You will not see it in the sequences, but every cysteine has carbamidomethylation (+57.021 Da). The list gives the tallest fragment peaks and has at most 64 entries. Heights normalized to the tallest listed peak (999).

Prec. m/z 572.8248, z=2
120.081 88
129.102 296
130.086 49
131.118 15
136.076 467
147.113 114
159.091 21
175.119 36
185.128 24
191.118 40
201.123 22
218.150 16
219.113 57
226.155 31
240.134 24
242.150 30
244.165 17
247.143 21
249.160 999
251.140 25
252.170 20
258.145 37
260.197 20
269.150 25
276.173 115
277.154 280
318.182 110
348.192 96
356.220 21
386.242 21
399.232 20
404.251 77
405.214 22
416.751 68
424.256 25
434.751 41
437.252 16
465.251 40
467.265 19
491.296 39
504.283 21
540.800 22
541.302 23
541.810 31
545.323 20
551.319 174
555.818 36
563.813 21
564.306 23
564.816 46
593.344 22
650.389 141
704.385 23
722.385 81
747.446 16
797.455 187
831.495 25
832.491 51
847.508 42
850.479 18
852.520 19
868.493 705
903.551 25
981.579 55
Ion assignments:
120.081  imm F
129.102  y1-H2O
130.086  y1-NH3
136.076  imm Y
147.113  y1
185.128  int(IA)
191.118  int(AF-CO)
219.113  int(AF)
247.143  int(FV)
249.160  a2
258.145  y2-H2O
276.173  int(FK)
277.154  b2
318.182  int(AFV)
348.192  b3
386.242  y3-H2O
399.232  y6^2
404.251  y3
405.214  int(FKE)
434.751  y7^2
465.251  int(AFVF)
491.296  y8^2
504.283  int(VFKE)
551.319  y4
563.813  precursor-H2O^2
564.306  precursor-NH3^2
650.389  y5
797.455  y6
850.479  y7-H2O
868.493  y7
981.579  y8
Likeliest peptide: YIAFVFKEK 99%
Modified residues: none; Formula: C58H85N11O13; Calculated mass: 1143.6328 Da; Backbone bonds with an ion: 7 of 8; Precursor neutral mass: 1143.635 Da

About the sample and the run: Method used for fragmentation: HCD. The sample consists of synthetic peptides.